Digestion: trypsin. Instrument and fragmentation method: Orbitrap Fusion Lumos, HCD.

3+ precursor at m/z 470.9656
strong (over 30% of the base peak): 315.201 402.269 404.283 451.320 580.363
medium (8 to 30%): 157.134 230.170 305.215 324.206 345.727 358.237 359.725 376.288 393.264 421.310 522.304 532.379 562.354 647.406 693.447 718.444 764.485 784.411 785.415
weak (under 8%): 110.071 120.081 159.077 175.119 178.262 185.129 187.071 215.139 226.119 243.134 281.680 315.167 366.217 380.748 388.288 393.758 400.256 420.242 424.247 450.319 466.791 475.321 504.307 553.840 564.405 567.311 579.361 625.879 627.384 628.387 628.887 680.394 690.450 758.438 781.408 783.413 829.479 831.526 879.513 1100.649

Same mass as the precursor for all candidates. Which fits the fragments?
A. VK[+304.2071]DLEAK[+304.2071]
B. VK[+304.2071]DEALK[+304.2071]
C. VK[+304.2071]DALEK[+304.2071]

VK[+304.2071]DALEK[+304.2071], listed as C. The counts of b and y ions that match are 7 for A, 8 for B and 11 for C.

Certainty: very strong
Interpreted peaks: 157.134 -> internal AL-CO, 159.077 -> internal DA-CO, 185.129 -> internal AL, 187.071 -> internal DA, 215.139 -> internal LE-CO, 243.134 -> internal LE, 281.680 -> y2-H2O++, 305.215 -> whole tag, 315.201 -> b3-H2O++, 324.206 -> b3++, 359.725 -> b4++, 451.320 -> y1+, 532.379 -> b2+, 562.354 -> y2-H2O+, 580.363 -> y2+, 647.406 -> b3+, 690.450 -> a4+, 693.447 -> y3+, 718.444 -> b4+, 764.485 -> y4+, 831.526 -> b5+, 879.513 -> y5+